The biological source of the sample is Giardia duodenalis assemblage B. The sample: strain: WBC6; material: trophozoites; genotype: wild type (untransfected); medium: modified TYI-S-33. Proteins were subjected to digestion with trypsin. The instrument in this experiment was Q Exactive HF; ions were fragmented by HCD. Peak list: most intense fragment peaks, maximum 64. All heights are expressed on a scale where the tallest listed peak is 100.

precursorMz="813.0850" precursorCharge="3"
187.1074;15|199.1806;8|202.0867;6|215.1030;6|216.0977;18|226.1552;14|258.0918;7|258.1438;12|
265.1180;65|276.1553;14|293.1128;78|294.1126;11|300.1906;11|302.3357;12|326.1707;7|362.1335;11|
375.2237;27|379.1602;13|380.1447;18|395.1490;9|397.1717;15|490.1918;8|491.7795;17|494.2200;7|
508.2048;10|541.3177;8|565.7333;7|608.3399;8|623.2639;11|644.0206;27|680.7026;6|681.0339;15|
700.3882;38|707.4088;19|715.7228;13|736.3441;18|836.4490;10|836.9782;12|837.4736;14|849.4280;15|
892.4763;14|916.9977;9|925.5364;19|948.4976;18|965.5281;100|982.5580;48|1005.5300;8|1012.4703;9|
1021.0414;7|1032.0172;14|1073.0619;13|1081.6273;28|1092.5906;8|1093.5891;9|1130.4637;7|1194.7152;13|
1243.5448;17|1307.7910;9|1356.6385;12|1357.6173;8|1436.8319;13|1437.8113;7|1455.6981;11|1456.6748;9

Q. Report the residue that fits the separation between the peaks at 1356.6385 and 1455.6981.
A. The two peaks differ by 99.0596; this matches valine (V), residue mass 99.0684.

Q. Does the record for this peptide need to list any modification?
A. Yes, the peptide bears carbamidomethylation on C6.

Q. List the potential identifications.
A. YESQPC(+57.02)HVELIVGPKPLDVEK (near certain, 99%)

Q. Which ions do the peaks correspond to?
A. y2 276.1553; y3 375.2237; y6 700.3882; y8 925.5364; y9 982.5580; y9^2 491.7795; y10 1081.6273; y10^2 541.3177; y11 1194.7152; y12 1307.7910; y13 1436.8319; y15^2 836.9782; y16^2 916.9977; y17^2 965.5281; y19^2 1073.0619; y19^3 715.7228; b2 293.1128; b3 380.1447; b4 508.2048; b9 1130.4637; b9^2 565.7333; b10 1243.5448; b11 1356.6385; b12 1455.6981; b18^2 1032.0172; y2-H2O 258.1438; y18-NH3^2 1021.0414; b3-H2O 362.1335; b4-H2O 490.1918; a2 265.1180; DV-CO internal 187.1074; DV internal 215.1030; SQ internal 216.0977; PK internal 226.1552; PC(+57.02) internal 258.0918; PLD internal 326.1707; PC(+57.02)H internal 395.1490; PC(+57.02)HV internal 494.2200; PC(+57.02)HVE internal 623.2639; PC(+57.02)HVEL internal 736.3441; y15^2 13C 837.4736